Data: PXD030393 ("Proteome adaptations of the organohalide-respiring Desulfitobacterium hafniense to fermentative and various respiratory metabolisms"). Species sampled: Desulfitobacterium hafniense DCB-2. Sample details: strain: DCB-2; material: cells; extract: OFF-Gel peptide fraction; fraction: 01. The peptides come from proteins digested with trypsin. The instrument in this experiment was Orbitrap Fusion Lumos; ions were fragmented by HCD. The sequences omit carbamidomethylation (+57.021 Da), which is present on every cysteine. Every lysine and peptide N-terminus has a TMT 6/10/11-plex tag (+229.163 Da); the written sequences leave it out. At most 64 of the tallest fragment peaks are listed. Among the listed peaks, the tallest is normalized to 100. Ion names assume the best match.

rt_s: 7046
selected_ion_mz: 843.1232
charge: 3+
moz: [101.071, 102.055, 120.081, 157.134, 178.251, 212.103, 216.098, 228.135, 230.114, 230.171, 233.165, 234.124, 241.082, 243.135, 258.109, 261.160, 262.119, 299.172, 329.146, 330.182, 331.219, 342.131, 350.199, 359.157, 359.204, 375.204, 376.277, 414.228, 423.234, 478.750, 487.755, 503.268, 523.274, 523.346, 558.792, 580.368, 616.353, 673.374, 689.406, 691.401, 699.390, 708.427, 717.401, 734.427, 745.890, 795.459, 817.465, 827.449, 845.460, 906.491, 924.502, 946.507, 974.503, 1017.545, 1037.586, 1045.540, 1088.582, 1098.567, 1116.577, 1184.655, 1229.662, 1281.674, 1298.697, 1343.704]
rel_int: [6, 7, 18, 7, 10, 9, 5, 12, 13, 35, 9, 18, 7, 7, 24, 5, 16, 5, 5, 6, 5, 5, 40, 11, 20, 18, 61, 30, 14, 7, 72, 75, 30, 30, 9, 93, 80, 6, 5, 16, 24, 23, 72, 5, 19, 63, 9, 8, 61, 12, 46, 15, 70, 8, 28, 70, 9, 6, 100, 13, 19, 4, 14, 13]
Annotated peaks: 101.07 = Imm-Q; 102.06 = Imm-E; 120.08 = Imm-F; 212.10 = internal-TQ-H2O; 216.10 = internal-SQ; 228.14 = internal-IN; 230.11 = internal-TQ; 230.17 = whole tag; 233.17 = internal-FL-CO; 234.12 = internal-NF-CO; 243.14 = internal-LE; 258.11 = internal-QE; 261.16 = internal-FL; 262.12 = internal-NF; 299.17 = internal-AIN; 329.15 = internal-QEA; 331.22 = b1; 359.16 = internal-TQE; 375.20 = internal-INF; 376.28 = y1; 503.27 = b3; 523.35 = y2; 580.37 = y3; 616.35 = b4; 689.41 = a5; 691.40 = y4-NH3; 699.39 = b5-H2O; 708.43 = y4; 717.40 = b5; 795.46 = y5; 817.47 = a6; 827.45 = b6-H2O; 845.46 = b6; 906.49 = y6-H2O; 924.50 = y6; 946.51 = a7; 974.50 = b7; 1017.55 = a8; 1037.59 = y7; 1045.54 = b8; 1088.58 = a9; 1098.57 = b9-H2O; 1116.58 = b9; 1184.66 = y8; 1229.66 = b10; 1281.67 = y9-NH3; 1298.70 = y9; 1343.70 = b11
Ranked matches:
1) TGDITQEAAINFLESQGFK (high, 99%)
Mods: only the fixed ones | Error: +4.2 ppm | Share of listed intensity explained: 82% | Bond coverage: 17 of 18 | Protein: non-specific serine/threonine protein kinase (Dhaf_3844, B8FS72) | Measured neutral mass: 2526.348 Da